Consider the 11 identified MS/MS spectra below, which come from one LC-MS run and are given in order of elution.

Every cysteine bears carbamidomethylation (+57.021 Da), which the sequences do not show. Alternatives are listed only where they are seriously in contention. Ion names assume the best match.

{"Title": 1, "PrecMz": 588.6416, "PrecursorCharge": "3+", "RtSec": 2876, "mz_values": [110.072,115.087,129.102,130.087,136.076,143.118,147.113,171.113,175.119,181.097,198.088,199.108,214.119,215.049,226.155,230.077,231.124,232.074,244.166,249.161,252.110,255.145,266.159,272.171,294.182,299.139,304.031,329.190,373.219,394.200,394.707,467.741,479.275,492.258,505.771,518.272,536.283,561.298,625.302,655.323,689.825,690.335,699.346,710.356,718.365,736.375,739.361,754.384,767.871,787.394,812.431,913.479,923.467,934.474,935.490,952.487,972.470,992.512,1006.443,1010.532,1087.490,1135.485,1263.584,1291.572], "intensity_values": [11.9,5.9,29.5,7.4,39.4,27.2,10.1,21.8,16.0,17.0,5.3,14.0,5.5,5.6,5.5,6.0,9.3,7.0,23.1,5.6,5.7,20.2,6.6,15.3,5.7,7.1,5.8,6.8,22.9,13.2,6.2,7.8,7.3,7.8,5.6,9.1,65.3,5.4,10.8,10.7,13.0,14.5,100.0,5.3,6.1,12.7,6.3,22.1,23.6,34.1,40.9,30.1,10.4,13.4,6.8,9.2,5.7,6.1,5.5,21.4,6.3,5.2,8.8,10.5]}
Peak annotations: 175.119 y1 +R, 272.171 y2 +P, 373.219 y3 +T, 536.283 y4 +Y, 699.346 y5 +Y, 812.431 y6 +L, 913.479 y7 +T, 1010.532 y8 +P, 505.771 y8^2+, 266.159 b2 +KH, 479.275 b4 +NV, 754.384 b7 +SST, 952.487 b9 +PT, 255.145 y2-NH3, 518.272 y4-H2O, 992.512 y8-H2O, 736.375 b7-H2O, 934.474 b9-H2O, 467.741 b9-H2O^2+, 171.113 TP-CO internal, 181.097 TP-H2O internal, 199.108 TP internal, 214.119 NV internal, 252.110 HN internal, 739.361 PTLYYT internal, 110.072 immonium H, 136.076 immonium Y
Rank 1: KHNVSSTPTLYYTPR
Conf.: near certain, 99%

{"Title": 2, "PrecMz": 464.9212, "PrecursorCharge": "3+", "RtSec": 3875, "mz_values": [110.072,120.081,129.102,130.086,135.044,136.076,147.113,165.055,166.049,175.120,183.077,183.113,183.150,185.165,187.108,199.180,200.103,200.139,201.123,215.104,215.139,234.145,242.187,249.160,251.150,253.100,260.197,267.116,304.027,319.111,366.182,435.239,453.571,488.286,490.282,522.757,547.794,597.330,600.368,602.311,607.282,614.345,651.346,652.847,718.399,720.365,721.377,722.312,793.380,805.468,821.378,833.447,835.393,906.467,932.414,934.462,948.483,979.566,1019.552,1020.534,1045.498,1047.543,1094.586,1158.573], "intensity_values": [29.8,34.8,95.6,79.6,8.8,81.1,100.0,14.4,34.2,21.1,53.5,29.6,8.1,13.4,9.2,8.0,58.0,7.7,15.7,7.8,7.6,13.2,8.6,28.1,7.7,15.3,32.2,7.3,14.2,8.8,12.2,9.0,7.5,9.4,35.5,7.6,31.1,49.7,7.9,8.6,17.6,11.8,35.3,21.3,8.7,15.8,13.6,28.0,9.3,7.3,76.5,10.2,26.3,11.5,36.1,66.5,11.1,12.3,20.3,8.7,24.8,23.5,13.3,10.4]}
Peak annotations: 147.113 y1 +K, 260.197 y2 +I, 979.566 y8, 490.282 y8^2+, 1094.586 y9 +D, 547.794 y9^2+, 597.330 y10^2+ +V, 200.103 b2 +AQ, 129.102 y1-H2O, 130.086 y1-NH3, 242.187 y2-H2O, 652.847 y11-NH3^2+, 183.077 b2-NH3, 120.081 immonium F
Rank 1: AQVDSSRFEIIK
Conf.: very likely, 90%

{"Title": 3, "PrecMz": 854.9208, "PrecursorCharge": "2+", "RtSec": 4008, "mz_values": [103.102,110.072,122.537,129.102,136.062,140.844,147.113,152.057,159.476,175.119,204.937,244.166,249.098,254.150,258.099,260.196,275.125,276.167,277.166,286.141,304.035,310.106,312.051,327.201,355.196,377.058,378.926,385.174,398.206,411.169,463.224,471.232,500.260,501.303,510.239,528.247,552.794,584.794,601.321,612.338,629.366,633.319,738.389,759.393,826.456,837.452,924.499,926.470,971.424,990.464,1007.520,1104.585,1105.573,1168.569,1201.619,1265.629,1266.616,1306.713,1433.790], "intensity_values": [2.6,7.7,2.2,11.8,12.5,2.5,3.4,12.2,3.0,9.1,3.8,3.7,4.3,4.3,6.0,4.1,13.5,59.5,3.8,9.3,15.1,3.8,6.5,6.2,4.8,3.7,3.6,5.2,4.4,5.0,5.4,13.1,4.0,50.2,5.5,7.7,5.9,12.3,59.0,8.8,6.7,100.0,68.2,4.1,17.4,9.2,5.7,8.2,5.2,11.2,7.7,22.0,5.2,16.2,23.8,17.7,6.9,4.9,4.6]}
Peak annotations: 175.119 y1 +R, 276.167 y2 +T, 738.389 y6, 837.452 y7 +V, 1168.569 y10 +PM[Oxidation]S, 584.794 y10^2+, 1265.629 y11 +P, 633.319 y11^2+, 1007.520 y9-CH4SO, 1104.585 y10-CH4SO, 552.794 y10-CH4SO^2+, 601.321 y11-CH4SO^2+, 254.150 b3-H2O, 244.166 a3, 286.141 IGD internal, 528.247 PPM[Oxidation]SV internal, 110.072 immonium H
Rank 1: ASIGDPPM[Oxidation]SVPHLDTR
Conf.: very likely, 90%

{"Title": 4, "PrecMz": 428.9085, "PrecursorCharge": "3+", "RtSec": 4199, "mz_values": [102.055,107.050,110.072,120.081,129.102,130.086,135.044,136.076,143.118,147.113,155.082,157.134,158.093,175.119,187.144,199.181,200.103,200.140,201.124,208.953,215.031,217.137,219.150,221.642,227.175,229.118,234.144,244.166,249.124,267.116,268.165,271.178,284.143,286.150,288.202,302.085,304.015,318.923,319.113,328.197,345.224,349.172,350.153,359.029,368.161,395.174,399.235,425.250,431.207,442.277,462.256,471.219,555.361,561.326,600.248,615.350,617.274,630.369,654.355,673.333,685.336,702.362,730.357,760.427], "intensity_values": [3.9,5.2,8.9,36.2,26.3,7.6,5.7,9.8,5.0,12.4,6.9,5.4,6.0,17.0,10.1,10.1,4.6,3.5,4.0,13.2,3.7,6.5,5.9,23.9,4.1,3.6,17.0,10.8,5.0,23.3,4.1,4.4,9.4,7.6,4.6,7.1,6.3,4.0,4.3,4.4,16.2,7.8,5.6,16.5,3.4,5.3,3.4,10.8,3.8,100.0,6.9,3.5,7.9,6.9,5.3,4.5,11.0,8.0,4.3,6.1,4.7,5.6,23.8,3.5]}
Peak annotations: 175.119 y1 +R, 288.202 y2 +L, 345.224 y3 +G, 442.277 y4 +P, 221.642 y4^2+, 555.361 y5 +I, 431.207 b4, 617.274 b6 +EG, 730.357 b7 +L, 158.093 y1-NH3, 271.178 y2-NH3, 328.197 y3-NH3, 425.250 y4-NH3, 600.248 b6-NH3, 702.362 a7, 268.165 IPG internal, 102.055 immonium E
Rank 1: KMGNEGLIPGLR
Conf.: near certain, 99%

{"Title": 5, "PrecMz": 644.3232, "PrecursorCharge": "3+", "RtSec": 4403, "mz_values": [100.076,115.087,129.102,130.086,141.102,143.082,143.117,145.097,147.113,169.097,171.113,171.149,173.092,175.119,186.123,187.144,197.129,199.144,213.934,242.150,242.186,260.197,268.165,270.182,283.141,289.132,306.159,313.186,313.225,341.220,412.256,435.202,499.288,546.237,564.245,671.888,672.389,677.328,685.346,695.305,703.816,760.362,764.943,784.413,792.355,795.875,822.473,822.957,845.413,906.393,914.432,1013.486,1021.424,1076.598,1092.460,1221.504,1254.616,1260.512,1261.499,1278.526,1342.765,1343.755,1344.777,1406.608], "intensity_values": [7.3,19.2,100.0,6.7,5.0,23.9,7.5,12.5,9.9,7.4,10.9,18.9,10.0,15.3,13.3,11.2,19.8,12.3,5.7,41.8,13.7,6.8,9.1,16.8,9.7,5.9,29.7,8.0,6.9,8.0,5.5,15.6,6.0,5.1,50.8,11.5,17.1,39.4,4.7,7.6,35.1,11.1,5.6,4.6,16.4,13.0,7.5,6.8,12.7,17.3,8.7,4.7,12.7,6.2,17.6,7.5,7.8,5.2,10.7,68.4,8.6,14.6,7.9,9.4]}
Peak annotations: 175.119 y1 +R, 306.159 y2 +M, 435.202 y3 +E, 564.245 y4 +E, 677.328 y5 +I, 792.355 y6 +D, 906.393 y7 +N, 1021.424 y8 +D, 1092.460 y9 +A, 1221.504 y10 +E, 1278.526 y11 +G, 703.816 y12^2+ +K, 760.362 y13^2+ +L, 795.875 y14^2+ +A, 845.413 y15^2+ +V, 143.082 b2 +AA, 242.150 b3 +V, 341.220 b4 +V, 412.256 b5 +A, 289.132 y2-NH3, 546.237 y4-H2O, 1260.512 y11-H2O, 1261.499 y11-NH3, 695.305 y12-NH3^2+, 822.473 b9-NH3, 115.087 a2, 313.225 a4, 143.117 AV-CO internal, 171.113 AV internal, 171.149 VV-CO internal, 186.123 KG internal, 199.144 VV internal, 242.186 LK internal, 270.182 AVV internal
Rank 1: AAVVALKGEADNDIEEMR
Conf.: near certain, 99%

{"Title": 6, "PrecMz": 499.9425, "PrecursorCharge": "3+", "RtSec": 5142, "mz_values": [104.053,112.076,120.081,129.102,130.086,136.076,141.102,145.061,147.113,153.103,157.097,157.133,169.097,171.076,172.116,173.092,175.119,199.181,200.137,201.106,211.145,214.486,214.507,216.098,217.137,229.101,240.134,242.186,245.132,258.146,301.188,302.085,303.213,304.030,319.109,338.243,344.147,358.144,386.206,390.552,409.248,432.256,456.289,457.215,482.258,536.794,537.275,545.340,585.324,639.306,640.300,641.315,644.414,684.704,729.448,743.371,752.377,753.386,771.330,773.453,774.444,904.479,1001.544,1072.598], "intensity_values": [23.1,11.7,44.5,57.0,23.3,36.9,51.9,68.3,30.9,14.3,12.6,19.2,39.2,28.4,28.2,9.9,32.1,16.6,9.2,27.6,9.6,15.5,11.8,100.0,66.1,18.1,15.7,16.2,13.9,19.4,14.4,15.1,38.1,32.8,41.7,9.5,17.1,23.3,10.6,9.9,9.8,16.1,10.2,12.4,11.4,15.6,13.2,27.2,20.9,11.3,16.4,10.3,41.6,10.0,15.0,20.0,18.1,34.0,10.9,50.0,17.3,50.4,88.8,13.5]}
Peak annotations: 175.119 y1 +R, 303.213 y2 +K, 432.256 y3 +E, 545.340 y4 +L, 644.414 y5 +V, 773.453 y6 +E, 1001.544 y8 +PM, 536.794 y9^2+ +A, 585.324 y10^2+ +P, 145.061 b2 +SG, 216.098 b3 +A, 358.144 PME internal, 104.053 immonium M
Rank 1: SGALPAPMEVLEKR
Conf.: near certain, 99%

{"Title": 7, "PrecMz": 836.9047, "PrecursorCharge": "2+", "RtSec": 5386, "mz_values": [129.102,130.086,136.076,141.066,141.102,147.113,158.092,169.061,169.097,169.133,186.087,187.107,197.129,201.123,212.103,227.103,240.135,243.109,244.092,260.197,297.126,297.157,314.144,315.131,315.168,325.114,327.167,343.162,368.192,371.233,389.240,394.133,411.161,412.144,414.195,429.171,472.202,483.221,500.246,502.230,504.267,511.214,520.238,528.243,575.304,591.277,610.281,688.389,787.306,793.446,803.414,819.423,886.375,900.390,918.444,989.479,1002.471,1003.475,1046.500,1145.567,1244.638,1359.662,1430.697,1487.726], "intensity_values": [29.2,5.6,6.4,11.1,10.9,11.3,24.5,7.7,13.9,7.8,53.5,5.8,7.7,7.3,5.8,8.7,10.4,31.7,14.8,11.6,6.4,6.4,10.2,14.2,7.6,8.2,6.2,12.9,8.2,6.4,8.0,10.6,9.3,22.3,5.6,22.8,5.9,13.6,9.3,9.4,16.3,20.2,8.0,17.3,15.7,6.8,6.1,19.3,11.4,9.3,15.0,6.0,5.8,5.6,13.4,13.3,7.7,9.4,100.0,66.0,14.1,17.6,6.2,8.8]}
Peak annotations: 147.113 y1 +K, 260.197 y2 +I, 389.240 y3 +E, 504.267 y4 +D, 575.304 y5 +A, 688.389 y6 +L, 803.414 y7 +D, 918.444 y8 +D, 989.479 y9 +A, 1046.500 y10 +G, 1145.567 y11 +V, 1244.638 y12 +V, 1359.662 y13 +D, 1430.697 y14 +A, 1487.726 y15 +G, 186.087 b2 +NA, 243.109 b3 +G, 314.144 b4 +A, 429.171 b5 +D, 528.243 b6 +V, 129.102 y1-H2O, 130.086 y1-NH3, 371.233 y3-H2O, 169.061 b2-NH3, 411.161 b5-H2O, 412.144 b5-NH3, 511.214 b6-NH3, 610.281 b7-NH3, 158.092 a2, 500.246 a6, 244.092 GAD internal, 315.131 AGAD internal, 343.162 GADV internal
Rank 1: NAGADVVGADDLADEIK
Conf.: near certain, 99%

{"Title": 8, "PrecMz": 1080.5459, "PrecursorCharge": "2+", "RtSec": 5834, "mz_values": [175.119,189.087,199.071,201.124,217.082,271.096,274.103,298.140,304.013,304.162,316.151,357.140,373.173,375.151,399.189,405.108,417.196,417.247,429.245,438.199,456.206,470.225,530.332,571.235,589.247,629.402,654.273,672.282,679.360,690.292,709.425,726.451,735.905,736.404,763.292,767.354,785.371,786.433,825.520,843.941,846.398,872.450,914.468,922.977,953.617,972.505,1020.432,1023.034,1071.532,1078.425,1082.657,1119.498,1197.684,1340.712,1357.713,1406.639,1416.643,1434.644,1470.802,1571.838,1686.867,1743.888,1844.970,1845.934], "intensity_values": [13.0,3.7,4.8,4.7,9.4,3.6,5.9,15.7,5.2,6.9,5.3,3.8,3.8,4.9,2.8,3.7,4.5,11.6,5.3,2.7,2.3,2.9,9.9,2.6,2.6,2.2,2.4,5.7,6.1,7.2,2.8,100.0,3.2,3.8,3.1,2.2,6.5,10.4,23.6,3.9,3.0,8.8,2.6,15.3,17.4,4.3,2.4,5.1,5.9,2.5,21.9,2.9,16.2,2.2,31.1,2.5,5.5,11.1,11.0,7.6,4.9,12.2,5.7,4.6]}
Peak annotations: 175.119 y1 +R, 304.162 y2 +E, 417.247 y3 +L, 530.332 y4 +I, 629.402 y5 +V, 726.451 y6 +P, 825.520 y7 +V, 953.617 y8 +K, 1082.657 y9 +E, 1197.684 y10 +D, 1357.713 y11 +C, 679.360 y11^2+, 1470.802 y12 +L, 735.905 y12^2+, 1571.838 y13 +T, 786.433 y13^2+, 1686.867 y14 +D, 843.941 y14^2+, 1743.888 y15 +G, 872.450 y15^2+, 1844.970 y16 +T, 922.977 y16^2+, 972.505 y17^2+ +V, 1023.034 y18^2+ +T, 217.082 b2 +DT, 316.151 b3 +V, 417.196 b4 +T, 589.247 b6 +GD, 690.292 b7 +T, 1078.425 b10 +LCD, 1434.644 b13 +EKV, 709.425 y6-NH3, 914.468 y16-NH3^2+, 199.071 b2-H2O, 298.140 b3-H2O, 399.189 b4-H2O, 456.206 b5-H2O, 571.235 b6-H2O, 672.282 b7-H2O, 785.371 b8-H2O, 1416.643 b13-H2O, 189.087 a2, 1406.639 a13, 1071.532 prec-H2O^2+, 201.124 TV internal, 274.103 TGD internal, 373.173 DEK internal, 375.151 TGDT internal, 405.108 CDE internal, 736.404 y12^2+ M+1
Rank 1: DTVTGDTLCDEKVPVILER
Conf.: near certain, 99%

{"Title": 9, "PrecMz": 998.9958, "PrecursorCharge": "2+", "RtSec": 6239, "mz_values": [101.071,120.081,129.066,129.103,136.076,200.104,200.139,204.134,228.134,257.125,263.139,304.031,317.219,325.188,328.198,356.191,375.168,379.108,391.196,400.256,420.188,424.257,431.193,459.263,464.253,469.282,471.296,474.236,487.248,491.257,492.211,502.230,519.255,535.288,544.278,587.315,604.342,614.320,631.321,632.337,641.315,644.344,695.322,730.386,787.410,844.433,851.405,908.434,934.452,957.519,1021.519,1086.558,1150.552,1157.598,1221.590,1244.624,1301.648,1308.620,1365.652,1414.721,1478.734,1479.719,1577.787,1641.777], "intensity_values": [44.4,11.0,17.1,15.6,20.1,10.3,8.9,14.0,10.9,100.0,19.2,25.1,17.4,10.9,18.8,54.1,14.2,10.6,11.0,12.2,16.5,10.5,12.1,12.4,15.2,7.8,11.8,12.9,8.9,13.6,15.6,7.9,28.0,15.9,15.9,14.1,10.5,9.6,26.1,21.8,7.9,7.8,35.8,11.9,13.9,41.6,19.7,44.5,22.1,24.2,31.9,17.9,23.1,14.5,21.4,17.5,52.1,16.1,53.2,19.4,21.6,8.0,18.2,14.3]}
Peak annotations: 204.134 y2 +GK, 317.219 y3 +L, 464.253 y4 +M[Oxidation], 535.288 y5 +A, 695.322 y6 +C, 851.405 y8 +GV, 908.434 y9 +G, 1021.519 y10 +L, 1150.552 y11 +E, 1221.590 y12 +A, 1308.620 y13 +S, 1365.652 y14 +G, 1478.734 y15 +L, 1641.777 y16 +Y, 129.066 b2 +GA, 257.125 b3 +Q, 356.191 b4 +V, 519.255 b5 +Y, 632.337 b6 +L, 129.103 y1-H2O, 400.256 y4-CH4SO, 471.296 y5-CH4SO, 631.321 y6-CH4SO, 787.410 y8-CH4SO, 844.433 y9-CH4SO, 957.519 y10-CH4SO, 1086.558 y11-CH4SO, 1157.598 y12-CH4SO, 1244.624 y13-CH4SO, 1301.648 y14-CH4SO, 502.230 b5-NH3, 614.320 b6-H2O, 101.071 a2, 328.198 a4, 604.342 a6, 200.104 AQ internal, 200.139 QV-CO internal, 228.134 QV internal, 263.139 VY internal, 379.108 CAM[Oxidation] internal, 391.196 QVY internal, 136.076 immonium Y
Rank 1: GAQVYLGSAELGGVCAM[Oxidation]LGK
Conf.: near certain, 99%

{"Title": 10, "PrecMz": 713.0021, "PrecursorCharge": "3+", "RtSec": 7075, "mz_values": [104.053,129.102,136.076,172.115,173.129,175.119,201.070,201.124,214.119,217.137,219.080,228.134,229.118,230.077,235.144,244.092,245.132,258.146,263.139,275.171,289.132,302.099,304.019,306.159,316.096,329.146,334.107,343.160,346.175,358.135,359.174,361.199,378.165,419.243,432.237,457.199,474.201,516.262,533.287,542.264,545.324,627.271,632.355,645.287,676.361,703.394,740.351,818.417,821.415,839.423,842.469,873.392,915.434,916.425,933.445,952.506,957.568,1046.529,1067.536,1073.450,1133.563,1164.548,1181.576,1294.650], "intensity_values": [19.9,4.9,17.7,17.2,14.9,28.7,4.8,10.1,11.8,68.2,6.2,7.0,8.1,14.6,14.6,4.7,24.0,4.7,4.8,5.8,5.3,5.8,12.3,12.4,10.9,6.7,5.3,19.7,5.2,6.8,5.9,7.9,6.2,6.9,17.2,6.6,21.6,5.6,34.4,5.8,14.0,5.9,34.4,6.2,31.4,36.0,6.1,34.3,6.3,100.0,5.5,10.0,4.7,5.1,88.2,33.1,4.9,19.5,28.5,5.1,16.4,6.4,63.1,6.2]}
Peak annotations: 175.119 y1 +R, 306.159 y2 +M, 419.243 y3 +L, 533.287 y4 +N, 632.355 y5 +V, 703.394 y6 +A, 818.417 y7 +D, 933.445 y8 +D, 1046.529 y9 +I, 1133.563 y10 +S, 214.119 b2 +VN, 329.146 b3 +D, 457.199 b4 +Q, 645.287 b6 +ST, 873.392 b8 +ID, 289.132 y2-NH3, 516.262 y4-NH3, 915.434 y8-H2O, 916.425 y8-NH3, 627.271 b6-H2O, 740.351 b7-H2O, 1073.450 b10-H2O, 302.099 DDA internal, 316.096 DMS-H2O internal, 334.107 DMS internal, 358.135 NDQ internal, 359.174 NLM internal, 104.053 immonium M
Rank 1: VNDQSTIDMSIDDAVNLMR
Conf.: near certain, 99%

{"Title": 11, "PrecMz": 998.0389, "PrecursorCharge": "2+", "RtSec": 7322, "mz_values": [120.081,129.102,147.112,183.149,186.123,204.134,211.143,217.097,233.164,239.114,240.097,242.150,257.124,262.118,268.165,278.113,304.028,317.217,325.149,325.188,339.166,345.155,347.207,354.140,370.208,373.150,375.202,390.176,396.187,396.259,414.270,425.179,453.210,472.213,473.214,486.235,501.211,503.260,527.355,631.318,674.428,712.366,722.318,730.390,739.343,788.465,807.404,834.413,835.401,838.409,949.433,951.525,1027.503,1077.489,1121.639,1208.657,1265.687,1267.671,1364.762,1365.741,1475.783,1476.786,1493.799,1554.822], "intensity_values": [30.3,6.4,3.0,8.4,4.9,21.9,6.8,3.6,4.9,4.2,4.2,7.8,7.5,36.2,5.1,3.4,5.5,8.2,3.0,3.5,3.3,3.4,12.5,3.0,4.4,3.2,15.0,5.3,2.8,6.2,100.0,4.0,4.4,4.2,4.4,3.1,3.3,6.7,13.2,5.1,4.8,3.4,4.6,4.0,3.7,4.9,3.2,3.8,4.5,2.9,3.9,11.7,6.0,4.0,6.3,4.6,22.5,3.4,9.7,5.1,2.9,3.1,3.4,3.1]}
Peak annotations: 147.112 y1 +K, 204.134 y2 +G, 317.217 y3 +L, 414.270 y4 +P, 527.355 y5 +L, 674.428 y6 +F, 788.465 y7 +N, 951.525 y8 +Y, 1121.639 y10 +GI, 1208.657 y11 +S, 1265.687 y12 +G, 1364.762 y13 +V, 262.118 b3 +GGF, 375.202 b4 +I, 503.260 b5 +Q, 631.318 b6 +Q, 730.390 b7 +V, 129.102 y1-H2O, 186.123 y2-H2O, 396.259 y4-H2O, 1475.783 y14-NH3, 486.235 b5-NH3, 347.207 a4, 183.149 LP-CO internal, 211.143 LP internal, 242.150 IQ internal, 257.124 QQ internal, 268.165 PLG internal, 278.113 YN internal, 370.208 IQQ internal, 425.179 YNF internal, 120.081 immonium F, 1476.786 y14-NH3 M+1
Rank 1: GGFIQQVGSGIYNFLPLGK
Conf.: near certain, 99%

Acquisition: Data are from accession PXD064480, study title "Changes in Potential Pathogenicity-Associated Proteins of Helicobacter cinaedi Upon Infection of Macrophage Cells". Sample organism: Helicobacter cinaedi CCUG 18818 = ATCC BAA-847. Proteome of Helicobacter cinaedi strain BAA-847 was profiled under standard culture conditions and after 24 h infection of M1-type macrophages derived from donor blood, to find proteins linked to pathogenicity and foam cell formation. Sample details: strain: ATCC BAA-847. The peptides come from proteins digested with trypsin. Analysis was carried out on Q Exactive HF.